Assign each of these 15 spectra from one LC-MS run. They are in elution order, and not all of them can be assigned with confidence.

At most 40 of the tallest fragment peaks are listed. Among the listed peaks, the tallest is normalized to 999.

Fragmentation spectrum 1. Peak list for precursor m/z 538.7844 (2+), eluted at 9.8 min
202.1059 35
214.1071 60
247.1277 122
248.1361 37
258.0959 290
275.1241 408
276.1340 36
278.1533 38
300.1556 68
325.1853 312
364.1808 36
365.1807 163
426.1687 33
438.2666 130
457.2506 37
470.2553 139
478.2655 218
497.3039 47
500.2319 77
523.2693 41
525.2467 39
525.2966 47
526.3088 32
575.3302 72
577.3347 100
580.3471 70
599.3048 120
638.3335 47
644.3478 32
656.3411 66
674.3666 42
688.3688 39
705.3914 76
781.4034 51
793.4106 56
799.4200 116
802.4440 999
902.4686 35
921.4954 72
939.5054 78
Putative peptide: HHPQVLSMK, 0.99
Molecular formula: C47H77N15O12S
Error: -5.0 ppm
Source protein: Bifunctional purine biosynthesis protein ATIC (ATIC, P31939)
Location: 469-477
Assignments: 247.13 (a2) | 275.12 (b2) | 278.15 (y2) | 300.16 (b5^2) | 325.19 (internal-PQV) | 365.18 (y3) | 438.27 (internal-PQVL) | 470.26 (y8^2) | 478.27 (y4) | 500.23 (b4) | 525.30 (internal-PQVLS) | 577.33 (y5) | 599.30 (b5) | 656.34 (internal-PQVLSM) | 688.37 (y6-17) | 705.39 (y6) | 781.40 (b7-18) | 799.42 (b7) | 802.44 (y7) | 921.50 (y8-18) | 939.51 (y8)

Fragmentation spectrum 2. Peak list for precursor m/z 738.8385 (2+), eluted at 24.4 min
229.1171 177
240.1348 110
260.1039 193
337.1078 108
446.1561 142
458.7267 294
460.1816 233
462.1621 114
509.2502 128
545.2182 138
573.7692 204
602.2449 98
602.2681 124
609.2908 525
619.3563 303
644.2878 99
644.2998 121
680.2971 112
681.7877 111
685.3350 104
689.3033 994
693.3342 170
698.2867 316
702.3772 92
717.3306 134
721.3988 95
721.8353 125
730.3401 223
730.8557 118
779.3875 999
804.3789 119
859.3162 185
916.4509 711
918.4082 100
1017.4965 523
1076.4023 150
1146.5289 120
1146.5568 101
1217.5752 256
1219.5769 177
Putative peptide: VC[+57.0215]AETHC[+57.0215]SMLLR, 0.99
Molecular formula: C59H101N19O19S3
Error: -4.0 ppm
Source protein: Mucin-6 (MUC6, Q6W4X9)
Location: 586-597
Assignments: 260.10 (b2) | 458.73 (y7^2) | 460.18 (b4) | 462.16 (internal-C[+57.0215]AET) | 509.25 (y8^2) | 573.77 (y9^2) | 609.29 (y10^2) | 619.36 (y5) | 680.30 (y11-18^2) | 689.30 (y11^2) | 698.29 (b6) | 730.34 (prec-17^2) | 779.39 (y6) | 916.45 (y7) | 1017.50 (y8) | 1076.40 (b9) | 1146.53 (y9) | 1217.58 (y10)

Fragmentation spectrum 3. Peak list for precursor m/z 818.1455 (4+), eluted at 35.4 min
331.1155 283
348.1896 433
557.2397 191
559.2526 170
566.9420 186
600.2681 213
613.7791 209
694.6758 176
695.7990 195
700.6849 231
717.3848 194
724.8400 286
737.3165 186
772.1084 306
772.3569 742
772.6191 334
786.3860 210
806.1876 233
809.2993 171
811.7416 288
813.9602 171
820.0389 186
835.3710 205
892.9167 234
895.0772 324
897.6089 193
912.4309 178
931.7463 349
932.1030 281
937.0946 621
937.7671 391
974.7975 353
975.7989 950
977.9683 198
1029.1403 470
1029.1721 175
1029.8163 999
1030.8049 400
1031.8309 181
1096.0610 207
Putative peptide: ALYLQQRPEDETELHPTLNADDQEC[+57.0215]KR, 0.60
Assignments: 348.19 (b3) | 717.38 (b6) | 772.11 (y25^4) | 772.36 (y25^4 iso1) | 835.37 (y6) | 912.43 (b15^2) | 937.09 (y23^3) | 974.80 (y24^3) | 1029.14 (y25^3)

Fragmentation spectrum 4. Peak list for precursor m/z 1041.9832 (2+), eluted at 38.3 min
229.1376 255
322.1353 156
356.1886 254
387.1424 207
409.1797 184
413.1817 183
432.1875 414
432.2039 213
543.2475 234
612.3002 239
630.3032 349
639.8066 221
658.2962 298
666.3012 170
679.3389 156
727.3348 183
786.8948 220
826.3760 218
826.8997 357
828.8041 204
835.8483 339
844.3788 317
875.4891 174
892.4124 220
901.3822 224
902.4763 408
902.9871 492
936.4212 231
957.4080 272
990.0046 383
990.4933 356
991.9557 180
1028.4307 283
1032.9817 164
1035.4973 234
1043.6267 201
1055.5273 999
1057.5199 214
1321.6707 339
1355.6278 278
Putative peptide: ATQMPEGGQGAPPM[+15.9949]YQLYK, 0.60
Assignments: 413.18 (internal-APPM[+15.9949]) | 432.19 (b4) | 658.30 (b6) | 844.38 (y6-17) | 957.41 (b10) | 1028.43 (b11) | 1032.98 (prec-18^2) | 1055.53 (y8)

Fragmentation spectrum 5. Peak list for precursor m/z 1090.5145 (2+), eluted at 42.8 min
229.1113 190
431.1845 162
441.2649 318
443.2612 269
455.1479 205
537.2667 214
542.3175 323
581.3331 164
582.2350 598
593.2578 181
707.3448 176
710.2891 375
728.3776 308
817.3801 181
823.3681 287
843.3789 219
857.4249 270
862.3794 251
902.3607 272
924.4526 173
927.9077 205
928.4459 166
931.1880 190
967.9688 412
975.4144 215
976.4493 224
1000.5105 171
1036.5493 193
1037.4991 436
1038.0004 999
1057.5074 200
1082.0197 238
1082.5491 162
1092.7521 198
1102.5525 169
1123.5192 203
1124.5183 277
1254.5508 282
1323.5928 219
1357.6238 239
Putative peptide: VEVITGEEAESNVLQM[+15.9949]QC[+57.0215]K, 0.99
Molecular formula: C89H150N24O35S2
Error: +0.3 ppm
Source protein: Ran-binding protein 3 (RANBP3, Q9H6Z4)
Location: 389-407
Assignments: 441.26 (b4) | 542.32 (b5) | 581.33 (b6-18) | 582.24 (y4) | 710.29 (y5) | 728.38 (b7) | 823.37 (y6) | 857.42 (b8) | 928.45 (b9) | 976.45 (y17^2) | 1057.51 (b10) | 1082.02 (prec-17^2) | 1123.52 (y9) | 1124.52 (y9 iso1) | 1323.59 (y11) | 1357.62 (b13)

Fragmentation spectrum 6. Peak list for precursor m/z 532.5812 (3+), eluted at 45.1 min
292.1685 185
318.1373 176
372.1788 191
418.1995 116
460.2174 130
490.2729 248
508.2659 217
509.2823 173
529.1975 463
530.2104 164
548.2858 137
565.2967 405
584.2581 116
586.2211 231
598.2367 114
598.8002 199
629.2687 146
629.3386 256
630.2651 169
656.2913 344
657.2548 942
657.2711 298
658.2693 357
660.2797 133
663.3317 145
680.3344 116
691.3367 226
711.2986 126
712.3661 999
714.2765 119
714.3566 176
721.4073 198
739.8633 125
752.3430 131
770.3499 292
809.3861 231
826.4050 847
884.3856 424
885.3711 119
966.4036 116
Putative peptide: DFHEGAINFGPTYK, 0.99
Molecular formula: C74H102N18O22
Error: -12.4 ppm
Source protein: Synaptojanin-2 (SYNJ2, O15056)
Location: 768-781
Assignments: 490.27 (y4-18) | 529.20 (b4) | 565.30 (y5) | 584.26 (b11-18^2) | 586.22 (b5) | 598.80 (y11^2) | 629.27 (a6) | 657.25 (b6) | 712.37 (y6) | 752.34 (b7-18) | 770.35 (b7) | 809.39 (y7-17) | 826.41 (y7) | 884.39 (b8)

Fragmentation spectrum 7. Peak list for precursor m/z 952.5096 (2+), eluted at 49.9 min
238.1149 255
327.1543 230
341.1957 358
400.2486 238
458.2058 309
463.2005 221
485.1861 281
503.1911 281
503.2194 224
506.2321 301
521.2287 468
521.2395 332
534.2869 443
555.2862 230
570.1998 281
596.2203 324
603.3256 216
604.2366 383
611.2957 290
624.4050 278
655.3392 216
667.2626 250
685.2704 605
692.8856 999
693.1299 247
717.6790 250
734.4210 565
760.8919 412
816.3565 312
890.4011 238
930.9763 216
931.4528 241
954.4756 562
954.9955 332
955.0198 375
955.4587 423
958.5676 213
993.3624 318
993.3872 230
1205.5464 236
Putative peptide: SFGQTPSQLLIEPHPPR, 0.60
Assignments: 503.22 (b5-18) | 521.24 (b5) | 603.33 (y5) | 816.36 (b8-17)

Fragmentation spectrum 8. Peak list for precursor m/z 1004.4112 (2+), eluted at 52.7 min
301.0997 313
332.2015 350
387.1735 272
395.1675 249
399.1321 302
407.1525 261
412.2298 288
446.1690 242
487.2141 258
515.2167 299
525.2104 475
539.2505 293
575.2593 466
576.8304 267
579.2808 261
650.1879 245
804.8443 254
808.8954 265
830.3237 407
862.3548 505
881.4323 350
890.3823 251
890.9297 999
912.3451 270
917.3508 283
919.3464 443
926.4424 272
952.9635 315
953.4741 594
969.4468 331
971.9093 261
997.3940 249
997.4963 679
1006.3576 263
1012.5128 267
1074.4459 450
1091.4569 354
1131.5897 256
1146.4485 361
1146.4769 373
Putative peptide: GLWMDC[+57.0215]VTQSTGM[+15.9949]MSC[+57.0215]K, 0.80; or GLWMDC[+57.0215]VTQSTGMM[+15.9949]SC[+57.0215]K, 0.10
Source protein: Claudin-7 (CLDN7, O95471)
Location: 49-65
Assignments (best match): 525.21 (y4) | 830.32 (y7) | 862.35 (b7) | 917.35 (y8) | 919.35 (y15^2) | 1074.45 (b9-17) | 1091.46 (b9) | 1146.45 (y10)

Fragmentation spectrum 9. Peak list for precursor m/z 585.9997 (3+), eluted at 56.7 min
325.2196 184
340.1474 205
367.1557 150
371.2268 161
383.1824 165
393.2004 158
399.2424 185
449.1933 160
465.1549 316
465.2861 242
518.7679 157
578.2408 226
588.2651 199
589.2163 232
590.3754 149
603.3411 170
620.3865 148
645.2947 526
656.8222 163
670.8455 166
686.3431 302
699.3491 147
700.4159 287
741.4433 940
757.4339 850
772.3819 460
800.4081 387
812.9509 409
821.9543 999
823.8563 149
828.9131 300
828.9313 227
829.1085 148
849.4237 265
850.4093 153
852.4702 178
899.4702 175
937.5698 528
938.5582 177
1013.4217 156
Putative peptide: IEDYGLKPVPGDLVLK, 0.90
Molecular formula: C82H134N18O24
Error: -2.6 ppm
Source protein: Pseudouridylate synthase 7 homolog (PUS7, Q96PZ0)
Location: 492-507
Assignments: 325.22 (internal-KPV) | 340.15 (b3-18) | 371.23 (y7^2) | 578.24 (b5) | 741.44 (y7) | 757.43 (y14^2) | 812.95 (y15-18^2) | 821.95 (y15^2) | 937.57 (y9)

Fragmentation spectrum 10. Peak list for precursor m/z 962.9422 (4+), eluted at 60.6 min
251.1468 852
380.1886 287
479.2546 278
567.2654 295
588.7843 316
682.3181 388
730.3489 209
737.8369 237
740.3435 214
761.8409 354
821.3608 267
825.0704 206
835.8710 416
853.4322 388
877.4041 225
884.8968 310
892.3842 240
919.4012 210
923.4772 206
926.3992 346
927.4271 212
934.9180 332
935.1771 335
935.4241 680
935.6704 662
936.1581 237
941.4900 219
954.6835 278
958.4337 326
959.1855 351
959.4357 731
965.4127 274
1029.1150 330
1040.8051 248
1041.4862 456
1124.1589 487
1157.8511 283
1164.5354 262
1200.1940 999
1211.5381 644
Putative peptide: IHEVSTVSHADADC[+57.0215]FVC[+57.0215]VFLSHGEGNHIYAYDAK, 0.90
Molecular formula: C169H246N46O54S2
Error: +1.0 ppm
Source protein: Caspase-6 (CASP6, P55212)
Location: 100-133
Assignments: 251.15 (b2) | 380.19 (b3) | 479.25 (b4) | 567.27 (y10-18^2) | 588.78 (b11^2) | 730.35 (y6) | 737.84 (y13^2) | 761.84 (b14^2) | 853.43 (b8) | 884.90 (b16^2) | 958.43 (prec-18^4) | 1124.16 (y30^3) | 1200.19 (y32^3)

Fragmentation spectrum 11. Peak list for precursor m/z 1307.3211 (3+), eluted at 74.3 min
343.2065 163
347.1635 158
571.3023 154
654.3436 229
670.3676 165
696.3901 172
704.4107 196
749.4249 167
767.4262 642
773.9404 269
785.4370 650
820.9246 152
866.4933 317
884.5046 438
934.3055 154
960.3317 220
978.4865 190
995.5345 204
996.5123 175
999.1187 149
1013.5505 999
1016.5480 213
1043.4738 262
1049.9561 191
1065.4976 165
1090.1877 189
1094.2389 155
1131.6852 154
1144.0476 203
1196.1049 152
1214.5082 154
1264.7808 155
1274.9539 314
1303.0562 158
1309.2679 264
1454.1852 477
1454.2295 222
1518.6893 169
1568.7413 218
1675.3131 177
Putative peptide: TLQVETLVEPPEPC[+57.0215]AEPAAFGDTLHIHYTGSLVDGR, 0.60
Assignments: 347.16 (y3) | 571.30 (b5) | 654.34 (b6-18) | 767.43 (b7-18) | 785.44 (b7) | 866.49 (b8-18) | 884.50 (b8) | 995.53 (b9-18) | 996.51 (b9-17) | 1013.55 (b9) | 1454.19 (y27^2) | 1518.69 (y28^2) | 1675.31 (y31^2)

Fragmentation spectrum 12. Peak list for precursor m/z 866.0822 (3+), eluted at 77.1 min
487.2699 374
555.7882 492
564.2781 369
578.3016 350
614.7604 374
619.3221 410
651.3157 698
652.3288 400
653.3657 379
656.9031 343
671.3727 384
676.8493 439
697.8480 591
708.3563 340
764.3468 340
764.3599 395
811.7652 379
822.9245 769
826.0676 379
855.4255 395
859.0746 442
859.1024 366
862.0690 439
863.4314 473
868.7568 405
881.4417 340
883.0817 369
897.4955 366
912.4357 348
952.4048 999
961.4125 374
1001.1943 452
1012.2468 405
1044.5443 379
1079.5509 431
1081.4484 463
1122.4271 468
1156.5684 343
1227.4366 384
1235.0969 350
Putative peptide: SKPPIC[+57.0215]TLPNFLFEDGESFGQGR, 0.90
Molecular formula: C116H174N30O36S
Error: -6.9 ppm
Source protein: TBC domain-containing protein kinase-like protein (TBCK, Q8TEA7)
Location: 348-370
Assignments: 564.28 (y5) | 614.76 (y11^2) | 619.32 (b11-18^2) | 651.32 (y6) | 822.92 (b14^2) | 952.40 (y9) | 1081.45 (y10)

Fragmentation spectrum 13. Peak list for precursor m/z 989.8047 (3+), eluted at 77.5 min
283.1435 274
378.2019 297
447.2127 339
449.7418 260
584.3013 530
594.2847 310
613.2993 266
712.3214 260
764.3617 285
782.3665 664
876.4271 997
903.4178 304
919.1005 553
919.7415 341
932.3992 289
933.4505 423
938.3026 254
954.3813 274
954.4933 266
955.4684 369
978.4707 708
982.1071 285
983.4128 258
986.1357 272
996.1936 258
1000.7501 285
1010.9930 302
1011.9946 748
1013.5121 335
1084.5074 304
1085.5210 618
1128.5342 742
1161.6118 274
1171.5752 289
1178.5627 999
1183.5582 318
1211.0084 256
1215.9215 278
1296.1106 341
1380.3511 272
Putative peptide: TLYSFTSFGVNPDGSPSSLDPPEHLFR, 0.60
Assignments: 378.20 (b3) | 594.28 (b5-18) | 782.37 (b7-18) | 1010.99 (y19^2) | 1084.51 (y20^2) | 1085.52 (b10-18) | 1178.56 (y22^2)

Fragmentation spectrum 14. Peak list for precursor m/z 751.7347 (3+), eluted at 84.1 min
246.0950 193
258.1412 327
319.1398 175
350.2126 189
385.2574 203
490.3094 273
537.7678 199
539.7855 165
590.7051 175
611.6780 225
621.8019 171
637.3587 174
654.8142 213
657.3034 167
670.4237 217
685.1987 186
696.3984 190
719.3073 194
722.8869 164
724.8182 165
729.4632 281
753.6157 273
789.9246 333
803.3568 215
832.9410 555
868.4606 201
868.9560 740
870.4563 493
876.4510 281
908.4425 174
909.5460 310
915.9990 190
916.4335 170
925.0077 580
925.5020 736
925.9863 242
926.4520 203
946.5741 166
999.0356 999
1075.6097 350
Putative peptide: TGVFLASAFFHEYLVSVPLR, 0.90
Molecular formula: C109H161N25O27
Error: -7.6 ppm
Source protein: Diacylglycerol O-acyltransferase 1 (DGAT1, O75907)
Location: 405-424
Assignments: 258.14 (b3) | 385.26 (y3) | 670.42 (y6) | 832.94 (y14^2) | 868.46 (y15^2) | 876.45 (b9-18) | 916.00 (y16-18^2) | 925.01 (y16^2) | 925.50 (y16^2 iso1) | 925.99 (b17-18^2) | 946.57 (y8) | 1075.61 (y9)

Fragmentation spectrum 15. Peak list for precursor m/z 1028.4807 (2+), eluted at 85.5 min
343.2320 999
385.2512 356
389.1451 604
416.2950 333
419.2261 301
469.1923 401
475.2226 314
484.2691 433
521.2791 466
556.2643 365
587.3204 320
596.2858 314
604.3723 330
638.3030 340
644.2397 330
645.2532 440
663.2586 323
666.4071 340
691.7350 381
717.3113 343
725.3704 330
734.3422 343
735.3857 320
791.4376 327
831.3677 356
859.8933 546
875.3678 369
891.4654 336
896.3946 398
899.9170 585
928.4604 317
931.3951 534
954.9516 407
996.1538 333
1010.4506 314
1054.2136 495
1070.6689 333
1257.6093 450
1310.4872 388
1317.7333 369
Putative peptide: EQMC[+57.0215]LMVADMLEYVPVK, 0.60
Assignments: 343.23 (y3) | 389.15 (b3) | 899.92 (y15^2) | 954.95 (y16-18^2)

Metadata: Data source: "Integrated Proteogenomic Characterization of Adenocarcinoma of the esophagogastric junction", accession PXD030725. The material is from Homo sapiens. Recorded for this sample: material: esophagogastric junction tissue. The peptides come from proteins digested with trypsin. Recorded on autoflex.